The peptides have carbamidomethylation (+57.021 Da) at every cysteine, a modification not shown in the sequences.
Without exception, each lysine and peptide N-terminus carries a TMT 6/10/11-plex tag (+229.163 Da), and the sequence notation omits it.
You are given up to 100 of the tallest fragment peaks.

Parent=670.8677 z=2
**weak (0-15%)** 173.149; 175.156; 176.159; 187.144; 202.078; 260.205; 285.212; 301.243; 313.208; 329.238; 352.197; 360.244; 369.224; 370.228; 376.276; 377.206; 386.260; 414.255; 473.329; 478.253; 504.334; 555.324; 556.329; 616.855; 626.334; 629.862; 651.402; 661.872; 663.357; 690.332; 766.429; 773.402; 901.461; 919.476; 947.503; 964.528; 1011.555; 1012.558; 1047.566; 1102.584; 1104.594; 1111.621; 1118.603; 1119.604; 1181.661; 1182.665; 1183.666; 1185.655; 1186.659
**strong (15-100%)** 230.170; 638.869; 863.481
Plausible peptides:
1. M(+15.99)TPDFQK, probability 0.99
Chemical formula: C54[13C]8H99N11[15N]2O17S
Monoisotopic mass: 1339.7212 Da
Precursor error: -0.2 ppm
Intensity explained: 66%
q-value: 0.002
Precursor neutral mass: 1339.721 Da
Residues whose order the peaks leave open: none
Fragment assignments:
  376.276 y1
  504.334 y2
  651.402 y3
  766.429 y4
  863.481 y5
  964.528 y6
  377.206 b1
  478.253 b2
  690.332 b4
  947.503 y6-17
  414.255 b2-64
  626.334 b4-64
  773.402 b5-64
  901.461 b6-64
  638.869 precursor-64^2
  230.170 intact tag

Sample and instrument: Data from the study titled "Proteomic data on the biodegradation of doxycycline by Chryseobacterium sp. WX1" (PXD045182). Organism of origin: Chryseobacterium sp. P567. Protease used: trypsin. Mass spectrometer: Orbitrap Exploris 480. Fragmentation method: HCD.